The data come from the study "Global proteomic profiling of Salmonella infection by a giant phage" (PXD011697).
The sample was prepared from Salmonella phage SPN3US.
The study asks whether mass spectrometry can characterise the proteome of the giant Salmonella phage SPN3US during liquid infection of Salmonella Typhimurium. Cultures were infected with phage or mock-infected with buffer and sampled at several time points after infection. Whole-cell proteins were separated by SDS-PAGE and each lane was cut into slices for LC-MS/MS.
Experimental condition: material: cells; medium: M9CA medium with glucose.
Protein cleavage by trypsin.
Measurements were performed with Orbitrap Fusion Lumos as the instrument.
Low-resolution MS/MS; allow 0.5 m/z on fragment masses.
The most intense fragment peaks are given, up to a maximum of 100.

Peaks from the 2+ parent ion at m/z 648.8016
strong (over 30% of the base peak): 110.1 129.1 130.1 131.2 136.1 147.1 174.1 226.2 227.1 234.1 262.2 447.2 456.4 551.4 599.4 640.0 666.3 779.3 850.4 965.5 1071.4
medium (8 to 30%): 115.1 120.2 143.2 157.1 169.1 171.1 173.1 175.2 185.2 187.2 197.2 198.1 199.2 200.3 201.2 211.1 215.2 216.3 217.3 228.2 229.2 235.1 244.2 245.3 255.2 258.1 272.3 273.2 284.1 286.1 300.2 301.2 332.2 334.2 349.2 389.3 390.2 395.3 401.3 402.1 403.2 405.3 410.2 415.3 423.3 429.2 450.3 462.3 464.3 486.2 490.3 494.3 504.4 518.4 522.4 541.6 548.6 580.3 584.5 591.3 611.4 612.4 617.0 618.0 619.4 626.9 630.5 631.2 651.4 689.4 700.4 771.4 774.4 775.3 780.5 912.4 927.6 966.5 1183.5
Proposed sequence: LW[Dioxidation]DAIDTTSDK, probability 0.90
Modifications: dioxidation on W2; Molecular formula: C55H85N13O23; Calculated monoisotopic mass: 1295.5881 Da; Precursor mass error: +0.4 ppm; Explained intensity: 32%; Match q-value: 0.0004; Species: Salmonella phage; Observed mass: 1295.589 Da
Fragment assignments:
ion	m/z
y1-H2O	129.1
y1	147.1
y2-H2O	244.2
y2	262.2
b2	332.2
y3	349.2
b3-H2O	429.2
b3	447.2
y4	450.3
a4	490.3
b4	518.4
y5	551.4
parent-H2O 2+	640.0
y6	666.3
y7	779.3
y7 M+1	780.5
y8	850.4
y9	965.5
y9 M+1	966.5
y10	1183.5